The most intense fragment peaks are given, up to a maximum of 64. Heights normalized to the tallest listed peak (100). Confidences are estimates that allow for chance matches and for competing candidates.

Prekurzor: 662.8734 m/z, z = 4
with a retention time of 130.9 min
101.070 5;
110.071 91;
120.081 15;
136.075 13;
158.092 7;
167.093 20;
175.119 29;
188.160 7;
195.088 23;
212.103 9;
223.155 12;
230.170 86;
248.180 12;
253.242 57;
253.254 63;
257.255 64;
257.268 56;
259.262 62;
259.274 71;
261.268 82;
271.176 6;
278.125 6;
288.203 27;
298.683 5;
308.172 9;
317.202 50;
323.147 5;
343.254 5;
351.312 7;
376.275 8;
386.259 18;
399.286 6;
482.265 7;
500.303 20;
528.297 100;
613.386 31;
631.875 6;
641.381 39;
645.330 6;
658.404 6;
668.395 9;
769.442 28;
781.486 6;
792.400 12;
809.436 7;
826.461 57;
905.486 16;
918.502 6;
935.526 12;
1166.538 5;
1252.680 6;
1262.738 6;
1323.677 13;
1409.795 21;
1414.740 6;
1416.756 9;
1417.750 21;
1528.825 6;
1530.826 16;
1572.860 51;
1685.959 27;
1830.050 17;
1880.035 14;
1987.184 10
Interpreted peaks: {"y1 +R": 175.12, "y2 +I": 288.20, "y5 +NNE": 645.33, "y6 +F": 792.40, "y7 +L": 905.49, "y8 +K(tmt)": 1262.74, "y8 2+": 631.88, "y10 +YF": 1572.86, "y11 +I": 1685.96, "y13 +GH": 1880.04, "b1 +(tmt)-S": 317.20, "b3 +PN": 528.30, "b4 +L": 641.38, "b5 +Q": 769.44, "b6 +G": 826.46, "b7 2+ +H": 482.27, "y1-NH3": 158.09, "y2-NH3": 271.18, "b6-NH3": 809.44, "a2": 386.26, "a3": 500.30, "a4": 613.39, "internal-GH-CO": 167.09, "internal-GH": 195.09, "internal-PN": 212.10, "internal-GHI": 308.17, "internal-QGH": 323.15, "internal-YFK(tmt)": 668.40, "internal-IYFK(tmt)": 781.49, "Imm-Q": 101.07, "Imm-H": 110.07, "Imm-F": 120.08, "Imm-Y": 136.08, "tag ion": 230.17}
Putative peptide: (tmt)-SPNLQGHIYFK(tmt)LFNNEIR, 99%
PTMs: a TMT 6/10/11-plex tag on the N-terminus and a TMT 6/10/11-plex tag on K11
Formula: C117[13C]8H192N30[15N]2O31
Theoretical neutral mass: 2647.4640 Da
Protein match: Vitellogenin (MGAL_10B083961, A0A8B6F3S5)
Location: 851-868
Species: Mytilus galloprovincialis
Residues the ladder does not order: P2-N3, Y9-F10, N14-E16

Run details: Biological source: Mytilus galloprovincialis. Experimental condition: material: oocytes; multiplexed conditions: seawater control, DMSO 1.5 M, ethylene glycol 1.5 M, each cryoprotectant with flash freezing or monitored slow freezing; fraction: 8. The protein sample was treated with trypsin for digestion. Tandem mass spectra were obtained on LTQ Orbitrap Elite.